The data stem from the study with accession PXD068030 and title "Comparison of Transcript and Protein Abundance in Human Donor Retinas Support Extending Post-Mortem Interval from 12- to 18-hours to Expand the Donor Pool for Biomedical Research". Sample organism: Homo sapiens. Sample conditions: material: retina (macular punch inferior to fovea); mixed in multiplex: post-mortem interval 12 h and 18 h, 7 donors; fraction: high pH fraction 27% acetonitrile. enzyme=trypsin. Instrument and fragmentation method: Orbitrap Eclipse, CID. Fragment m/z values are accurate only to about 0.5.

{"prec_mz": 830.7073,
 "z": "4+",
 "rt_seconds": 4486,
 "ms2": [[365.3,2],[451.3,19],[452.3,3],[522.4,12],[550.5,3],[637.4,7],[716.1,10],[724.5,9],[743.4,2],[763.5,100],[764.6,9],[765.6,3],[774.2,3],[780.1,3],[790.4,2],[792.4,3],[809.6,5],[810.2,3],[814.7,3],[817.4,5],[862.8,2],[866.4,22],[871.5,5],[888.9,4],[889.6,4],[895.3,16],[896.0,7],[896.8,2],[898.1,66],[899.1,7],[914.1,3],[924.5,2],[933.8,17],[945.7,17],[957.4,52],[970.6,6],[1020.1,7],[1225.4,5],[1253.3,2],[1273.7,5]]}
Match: SSHLPTEVIEK(tmtpro)PPAVPVSFEFSDAK(tmtpro)
P(correct): 90%
Competing matches: none
Modified residues: a TMTpro tag on K11 and a TMTpro tag on K25 | Calculated mass: 3318.7997 Da | Precursor mass error: +0.1 ppm | Share of listed intensity explained: 80% | Bonds covered: 8 of 24 | Protein match: Microtubule-associated protein 1B (MAP1B, P46821) | Protein's organism: Homo sapiens
Annotation: y1 451.3, y2 522.4, y3 637.4, y4 724.5, y5 871.5, y10++ 716.1, y14++ 898.1, b11++ 763.5, b14++ 896.0, b15++ 945.7, b20++ 1225.4, b21+++ 866.4, b22+++ 895.3, b24+++ 957.4, y20+++ or b23+++ 933.8, y1 13C 452.3